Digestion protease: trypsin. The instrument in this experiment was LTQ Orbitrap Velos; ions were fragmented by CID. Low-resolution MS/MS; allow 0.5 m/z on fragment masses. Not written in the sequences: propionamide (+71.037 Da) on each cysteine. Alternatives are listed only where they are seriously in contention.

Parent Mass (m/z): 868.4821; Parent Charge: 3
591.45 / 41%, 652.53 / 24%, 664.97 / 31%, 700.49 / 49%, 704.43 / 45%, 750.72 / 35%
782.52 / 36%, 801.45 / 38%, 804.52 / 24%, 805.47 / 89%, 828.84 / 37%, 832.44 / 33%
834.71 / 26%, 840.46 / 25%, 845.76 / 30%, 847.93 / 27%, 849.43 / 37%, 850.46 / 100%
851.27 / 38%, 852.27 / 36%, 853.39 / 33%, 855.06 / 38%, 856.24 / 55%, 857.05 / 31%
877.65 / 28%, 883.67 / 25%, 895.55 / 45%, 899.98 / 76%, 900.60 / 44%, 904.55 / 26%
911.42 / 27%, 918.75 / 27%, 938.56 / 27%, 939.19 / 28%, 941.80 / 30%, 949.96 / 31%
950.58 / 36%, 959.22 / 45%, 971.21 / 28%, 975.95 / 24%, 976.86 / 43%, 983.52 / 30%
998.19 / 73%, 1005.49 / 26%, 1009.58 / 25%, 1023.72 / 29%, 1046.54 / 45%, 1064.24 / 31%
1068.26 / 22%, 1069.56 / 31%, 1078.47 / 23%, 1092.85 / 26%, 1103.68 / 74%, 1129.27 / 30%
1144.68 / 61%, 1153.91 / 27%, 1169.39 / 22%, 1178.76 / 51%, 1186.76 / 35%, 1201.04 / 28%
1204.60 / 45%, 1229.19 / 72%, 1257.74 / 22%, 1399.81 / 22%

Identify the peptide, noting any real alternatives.
ALLGNTVLLGAYAAATGQLTLDDLTK (prob. 0.99)

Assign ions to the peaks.
  591.45 y5
  704.43 y6
  805.47 y7
  1046.54 y9
  1103.68 y10
  1204.60 y11
  855.06 y17++
  911.42 y18++
  1068.26 y21++
  1153.91 y23++
  782.52 b8
  895.55 b9
  1023.72 b11
  1186.76 b12
  664.97 b14++
  1399.81 b15
  700.49 b15++
  899.98 b19++
  950.58 b20++
  1178.76 b24++
  1229.19 b25++
  877.65 b9-H2O
  834.71 b18-H2O++
  1257.74 b13 or y12-H2O